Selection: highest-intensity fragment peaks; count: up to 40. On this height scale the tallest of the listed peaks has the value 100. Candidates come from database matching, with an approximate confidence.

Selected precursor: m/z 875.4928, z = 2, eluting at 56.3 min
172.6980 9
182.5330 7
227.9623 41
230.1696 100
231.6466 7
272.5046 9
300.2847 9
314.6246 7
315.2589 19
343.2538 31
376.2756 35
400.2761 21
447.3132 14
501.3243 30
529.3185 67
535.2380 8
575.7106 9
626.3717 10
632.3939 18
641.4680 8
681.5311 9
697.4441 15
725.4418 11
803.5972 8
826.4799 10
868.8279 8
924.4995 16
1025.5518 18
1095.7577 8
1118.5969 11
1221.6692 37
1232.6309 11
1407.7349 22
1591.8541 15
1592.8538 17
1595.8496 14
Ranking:
- (tmt)-IGEPVTYENAAK(tmt), probability 0.99
Error: -0.2 ppm
Explained intensity: 72%
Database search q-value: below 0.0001
Source protein: Replication protein A 70 kDa DNA-binding subunit (RPA1, Q24492)
Measured neutral mass: 1748.971 Da
Interpreted peaks:
376.2756	y1
447.3132	y2
632.3939	y4
924.4995	y6
1025.5518	y7
1221.6692	y9
1407.7349	y11
343.2538	b1
400.2761	b2
529.3185	b3
626.3717	b4
725.4418	b5
826.4799	b6
1118.5969	b8
1232.6309	b9
315.2589	a1
501.3243	a3
697.4441	a5
230.1696	tag ion

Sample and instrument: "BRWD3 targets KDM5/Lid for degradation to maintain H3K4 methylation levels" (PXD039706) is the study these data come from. Sampled organism(s): Drosophila melanogaster. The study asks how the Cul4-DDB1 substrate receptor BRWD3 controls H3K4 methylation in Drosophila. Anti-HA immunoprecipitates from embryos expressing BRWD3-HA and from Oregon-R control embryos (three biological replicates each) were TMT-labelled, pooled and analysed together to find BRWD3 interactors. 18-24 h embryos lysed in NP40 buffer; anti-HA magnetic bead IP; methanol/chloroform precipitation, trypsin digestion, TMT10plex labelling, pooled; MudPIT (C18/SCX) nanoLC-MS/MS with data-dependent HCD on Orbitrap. The sample: material: embryos; time: 18-24 h after egg laying; extract: anti-HA immunoprecipitation; mixed conditions: BRWD3-HA IP and Oregon-R control IP, 3 replicates each. Proteins were proteolysed with trypsin. Instrument = Orbitrap Fusion; fragmentation = HCD.